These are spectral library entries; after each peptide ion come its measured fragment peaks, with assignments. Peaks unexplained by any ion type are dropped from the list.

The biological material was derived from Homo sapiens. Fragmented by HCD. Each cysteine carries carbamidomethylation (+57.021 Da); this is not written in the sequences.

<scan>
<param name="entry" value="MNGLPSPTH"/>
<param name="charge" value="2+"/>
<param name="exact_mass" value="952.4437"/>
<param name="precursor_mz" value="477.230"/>
<m_z>110.071 144.077 156.077 157.097 167.081 171.113 172.071 181.097 185.092 199.107 229.064 239.113 246.090 257.124 269.634 285.101 285.154 286.083 303.111 336.166 354.176 383.193 398.185 423.199 441.209 520.251 538.261 651.344 708.367</m_z>
<RelativeIntensity>19 3 80 4 6 5 14 3 9 8 15 7 43 16 7 23 10 13 86 15 100 15 3 5 17 29 59 3 7</RelativeIntensity>
<annotation>"H immonium" "int. NG-CO" "y1" "int. PS-CO" "int. PS-H2O" "int. GL" "int. NG" "int. PT-H2O" "int. PS" "int. PT" "b2-NH3" "y2-H2O" "b2" "y2" "y5++" "b3-H2O" "int. NGL" "b3-NH3" "b3" "y3-H2O" "y3" "int. PSPT" "b4-H2O" "y4-H2O" "y4" "y5-H2O" "y5" "y6" "y7"</annotation>
</scan>
Posterior probability: 99%

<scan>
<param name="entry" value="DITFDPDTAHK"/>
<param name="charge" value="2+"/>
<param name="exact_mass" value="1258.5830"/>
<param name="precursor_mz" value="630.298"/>
<m_z>110.071 120.081 129.102 147.113 201.123 221.128 229.118 231.113 235.107 249.123 263.102 266.161 284.172 312.154 330.165 334.672 346.138 355.208 364.150 385.170 392.185 456.255 459.223 465.721 516.243 522.231 571.281 621.293 650.325 668.335 783.361 912.416 930.430 1013.469 1031.478</m_z>
<RelativeIntensity>8 6 4 3 100 29 35 1 3 11 5 7 13 18 17 4 2 4 17 2 2 13 4 3 7 10 4 3 10 98 39 2 27 4 37</RelativeIntensity>
<annotation>"H immonium" "F immonium" "y1-H2O" "y1" "a2" "int. TF-CO" "b2" "int. TF-H2O" "int. FD-CO" "int. TF" "int. FD" "y2-H2O" "y2" "b3-H2O" "b3" "y6++" "int. TFD-H2O" "y3" "int. TFD" "int. PDTA" "y7++" "y4" "b4-H2O" "y8++" "y9++" "int. PDTAH" "y5" "prec-H2O++" "y6-H2O" "y6" "y7" "y8-H2O" "y8" "y9-H2O" "y9"</annotation>
</scan>
Posterior probability: 99%

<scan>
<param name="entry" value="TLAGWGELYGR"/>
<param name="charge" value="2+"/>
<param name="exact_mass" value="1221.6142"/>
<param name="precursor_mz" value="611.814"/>
<m_z>136.076 158.093 159.092 175.120 187.072 187.144 197.128 215.140 232.140 244.109 268.165 286.175 300.155 325.190 343.198 373.152 395.204 432.208 508.290 568.293 637.334 676.342 694.353 880.439 937.453 1008.491</m_z>
<RelativeIntensity>11 2 16 3 2 100 2 40 3 3 2 5 2 2 2 2 9 3 14 2 7 3 55 14 48 90</RelativeIntensity>
<annotation>"Y immonium" "y1-NH3" "W immonium" "y1" "int. GE" "a2" "b2-H2O" "b2" "y2" "int. GW" "b3-H2O" "b3" "int. GEL" "b4-H2O" "b4" "int. WGE" "y3" "y7-NH3++" "y4" "b6-H2O" "y5" "y6-H2O" "y6" "y7" "y8" "y9"</annotation>
</scan>
Posterior probability: 99%

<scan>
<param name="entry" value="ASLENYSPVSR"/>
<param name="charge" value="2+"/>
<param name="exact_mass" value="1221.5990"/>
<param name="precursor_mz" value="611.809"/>
<m_z>102.056 131.082 136.076 141.067 158.093 159.077 169.134 173.129 175.120 197.129 201.124 215.140 226.083 243.135 244.094 245.125 250.120 254.151 262.152 272.162 278.115 284.162 312.156 330.168 357.178 361.221 373.210 383.195 401.205 441.248 458.274 498.221 527.296 528.279 545.306 690.362 708.371 804.404 805.388 822.415 933.448 934.433 951.457 1064.543</m_z>
<RelativeIntensity>3 9 7 7 2 12 3 18 22 3 9 14 4 17 6 3 5 37 8 7 5 5 2 5 4 3 2 3 4 14 60 3 4 3 84 3 54 2 10 100 17 12 81 11</RelativeIntensity>
<annotation>"E immonium" "a2" "Y immonium" "b2-H2O" "y1-NH3" "b2" "int. PV-CO" "int. SL-CO" "y1" "int. PV" "int. SL" "int. LE-CO" "int. EN-H2O" "int. LE" "int. EN" "y2-NH3" "int. NY-CO" "b3-H2O" "y2" "b3" "int. NY" "int. SPV" "int. SLE-H2O" "int. SLE" "int. LEN" "y3" "a4" "b4-H2O" "b4" "y4-NH3" "y4" "b5-NH3" "y5-H2O" "y5-NH3" "y5" "y6-H2O" "y6" "y7-H2O" "y7-NH3" "y7" "y8-H2O" "y8-NH3" "y8" "y9"</annotation>
</scan>
Posterior probability: 99%

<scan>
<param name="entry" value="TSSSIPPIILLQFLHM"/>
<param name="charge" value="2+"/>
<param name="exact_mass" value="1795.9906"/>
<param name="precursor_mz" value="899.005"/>
<m_z>120.081 183.149 189.087 201.124 211.144 227.175 233.165 242.150 258.107 261.160 287.116 308.194 324.227 345.140 363.151 421.280 448.240 458.223 476.236 534.364 547.273 647.447 661.389 675.327 788.409 901.502 1014.575 1224.727 1304.735 1321.769</m_z>
<RelativeIntensity>18 22 17 5 27 3 3 7 14 3 22 11 11 56 16 14 17 22 7 7 3 10 81 8 9 11 8 12 7 100</RelativeIntensity>
<annotation>"F immonium" "int. IP-CO" "b2" "int. SI" "int. IP" "int. II" "int. FL-CO" "int. LQ" "b3-H2O" "int. FL" "y2" "int. IPP" "int. PII" "b4-H2O" "b4" "int. IPPI" "a5" "b5-H2O" "b5" "int. PPIIL" "y4" "int. PPIILL" "y11++" "y5" "y6" "y7" "y8" "y10" "y11-NH3" "y11"</annotation>
</scan>
Posterior probability: 99%